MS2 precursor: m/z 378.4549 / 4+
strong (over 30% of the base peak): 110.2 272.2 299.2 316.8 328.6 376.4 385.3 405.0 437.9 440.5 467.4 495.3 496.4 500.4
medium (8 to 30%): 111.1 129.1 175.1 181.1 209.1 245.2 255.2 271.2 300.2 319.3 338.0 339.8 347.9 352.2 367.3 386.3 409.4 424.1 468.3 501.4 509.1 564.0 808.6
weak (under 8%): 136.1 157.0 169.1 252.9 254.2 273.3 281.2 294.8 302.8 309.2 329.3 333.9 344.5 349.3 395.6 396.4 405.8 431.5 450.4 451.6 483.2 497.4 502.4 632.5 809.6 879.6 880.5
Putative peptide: RAAPVHAGGGHDLPR 99%
Mass error: -0.5 ppm | Backbone bonds with an ion: 11 of 14
Ion assignments: 495.3 b5, 467.4 a5, 299.2 b3, 500.4 y4, 316.8 b6²⁺, 385.3 y3, 110.2 immonium H, 405.0 y8²⁺ or y12³⁺, 440.5 y9²⁺, 272.2 y2, 376.4 y7²⁺, 437.9 b10²⁺, 496.4 b5 13C, 339.8 y10³⁺, 319.3 y5²⁺, 175.1 y1, 352.2 b7²⁺, 409.4 b9²⁺, 255.2 y2-NH3, 501.4 y4 13C, 386.3 y3 13C, 509.1 y10²⁺, 338.0 b11³⁺, 271.2 a3, 808.6 y8, 367.3 y3-H2O or y7-H2O²⁺, 129.1 a1, 564.0 b12²⁺, 347.9 y6²⁺, 281.2 b3-H2O, 879.6 y9, 632.5 b6, 880.5 y9 13C, 483.2 y4-NH3

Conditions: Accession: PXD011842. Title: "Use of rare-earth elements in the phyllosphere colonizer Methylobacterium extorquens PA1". Derived from Methylorubrum extorquens PA1. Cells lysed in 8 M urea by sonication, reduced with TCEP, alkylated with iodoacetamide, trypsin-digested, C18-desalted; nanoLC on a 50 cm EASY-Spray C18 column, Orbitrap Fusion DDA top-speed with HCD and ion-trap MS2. Conditions of this sample: strain: PA1; material: bacterial cells. Proteins were subjected to digestion with trypsin. Instrument and fragmentation method: Orbitrap Fusion, HCD. Low-resolution MS/MS; allow 0.5 m/z on fragment masses.